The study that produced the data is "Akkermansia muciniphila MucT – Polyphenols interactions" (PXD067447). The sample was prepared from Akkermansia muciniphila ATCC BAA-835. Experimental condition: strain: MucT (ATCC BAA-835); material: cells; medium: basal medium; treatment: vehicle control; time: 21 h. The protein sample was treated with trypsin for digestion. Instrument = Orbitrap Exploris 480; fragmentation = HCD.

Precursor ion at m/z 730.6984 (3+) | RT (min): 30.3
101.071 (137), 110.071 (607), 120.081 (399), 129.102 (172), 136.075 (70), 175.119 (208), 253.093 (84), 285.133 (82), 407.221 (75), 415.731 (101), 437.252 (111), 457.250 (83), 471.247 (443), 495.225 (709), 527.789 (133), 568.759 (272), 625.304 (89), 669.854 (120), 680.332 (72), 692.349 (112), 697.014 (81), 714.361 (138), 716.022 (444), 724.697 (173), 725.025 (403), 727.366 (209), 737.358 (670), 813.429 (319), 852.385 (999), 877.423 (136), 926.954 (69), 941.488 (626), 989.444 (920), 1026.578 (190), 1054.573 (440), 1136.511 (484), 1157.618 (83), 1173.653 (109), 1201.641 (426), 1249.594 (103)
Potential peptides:
#1 TPERVMVQIFHDGNEVYR (prob. 99%)
PTMs: none
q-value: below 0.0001
What each peak is: imm. Q at 101.07; imm. H at 110.07; imm. F at 120.08; imm. Y at 136.08; y1 at 175.12; int HD at 253.09; int FH at 285.13; b7²⁺ at 407.22; y3 at 437.25; b8²⁺ at 471.25; y8²⁺ at 495.23; b9²⁺ at 527.79; y9²⁺ at 568.76; y10²⁺ at 625.30; b11²⁺ at 669.85; y5 at 680.33; y17³⁺ at 697.01; b6 at 714.36; precursor-H2O³⁺ at 724.70; precursor-NH3³⁺ at 725.03; b12²⁺ at 727.37; y6 at 737.36; b7 at 813.43; y7 at 852.39; b15²⁺ at 877.42; b16²⁺ at 926.95; b8 at 941.49; y8 at 989.44; a9 at 1026.58; b9 at 1054.57; y9 at 1136.51; a10 at 1173.65; b10 at 1201.64; y10 at 1249.59